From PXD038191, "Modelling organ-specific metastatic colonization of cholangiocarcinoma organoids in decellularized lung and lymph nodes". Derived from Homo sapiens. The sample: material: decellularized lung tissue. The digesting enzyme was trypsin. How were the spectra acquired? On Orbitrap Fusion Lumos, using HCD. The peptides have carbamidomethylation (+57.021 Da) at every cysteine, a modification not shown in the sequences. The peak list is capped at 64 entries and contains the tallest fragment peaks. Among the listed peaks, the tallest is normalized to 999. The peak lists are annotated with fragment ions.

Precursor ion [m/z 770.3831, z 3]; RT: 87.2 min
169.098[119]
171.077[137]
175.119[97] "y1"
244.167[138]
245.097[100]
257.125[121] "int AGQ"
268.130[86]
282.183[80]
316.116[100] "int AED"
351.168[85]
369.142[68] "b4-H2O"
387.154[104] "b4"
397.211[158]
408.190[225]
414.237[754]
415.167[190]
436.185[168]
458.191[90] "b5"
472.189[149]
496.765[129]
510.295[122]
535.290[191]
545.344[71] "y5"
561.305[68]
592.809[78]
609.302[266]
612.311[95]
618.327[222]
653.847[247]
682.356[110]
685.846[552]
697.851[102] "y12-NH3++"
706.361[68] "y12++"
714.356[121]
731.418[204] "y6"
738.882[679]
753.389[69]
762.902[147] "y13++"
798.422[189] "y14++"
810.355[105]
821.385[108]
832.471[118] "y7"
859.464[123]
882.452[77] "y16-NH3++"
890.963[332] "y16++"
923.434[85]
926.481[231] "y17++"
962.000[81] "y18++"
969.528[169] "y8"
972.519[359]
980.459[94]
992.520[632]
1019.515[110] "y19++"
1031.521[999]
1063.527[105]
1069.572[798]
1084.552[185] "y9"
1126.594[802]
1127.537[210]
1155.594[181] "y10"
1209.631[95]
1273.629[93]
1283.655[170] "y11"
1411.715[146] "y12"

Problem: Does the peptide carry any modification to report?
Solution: None.

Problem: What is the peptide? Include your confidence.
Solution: AAEDAAGQALQQADHTWATVVR
Certainty: 0.99

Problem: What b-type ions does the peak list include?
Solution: b4 and b5.

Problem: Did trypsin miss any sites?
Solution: No site was missed.

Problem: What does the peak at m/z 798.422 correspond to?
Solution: The annotation at m/z 798.422 is y14++, which stands for the last 14 residues (ALQQADHTWATVVR), charge 2+.

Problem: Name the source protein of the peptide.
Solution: Laminin subunit alpha-5 (LAMA5, O15230), residues 2534 to 2555.